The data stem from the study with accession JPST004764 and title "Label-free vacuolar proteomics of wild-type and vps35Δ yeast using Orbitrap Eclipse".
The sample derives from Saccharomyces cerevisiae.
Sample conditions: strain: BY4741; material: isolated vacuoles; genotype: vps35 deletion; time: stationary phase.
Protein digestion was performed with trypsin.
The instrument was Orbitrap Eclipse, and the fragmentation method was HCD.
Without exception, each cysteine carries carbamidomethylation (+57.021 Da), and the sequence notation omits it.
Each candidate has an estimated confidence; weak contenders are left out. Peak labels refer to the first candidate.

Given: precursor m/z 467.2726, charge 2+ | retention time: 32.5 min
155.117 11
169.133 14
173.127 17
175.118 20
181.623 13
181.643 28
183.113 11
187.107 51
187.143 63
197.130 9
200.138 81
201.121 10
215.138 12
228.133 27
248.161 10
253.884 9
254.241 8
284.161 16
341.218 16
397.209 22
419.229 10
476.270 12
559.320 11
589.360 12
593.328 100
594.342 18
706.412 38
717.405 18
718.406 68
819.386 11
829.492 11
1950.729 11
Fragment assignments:
397.209: y3+ +SYK
593.328: y5+ +PV
706.412: y6+ +I
228.133: b2+ +NL
341.218: b3+ +I
200.138: a2+
284.161: internal-PVS
Proposed peptide: NLIPVSYK
Assignment confidence: 0.90
Mods: none; Mass error: -2.6 ppm; Share of listed intensity explained: 39%; Source protein: RHO GTPase-activating protein RGD1 (RGD1, P38339); Taxon: Saccharomyces cerevisiae; Precursor neutral mass: 932.531 Da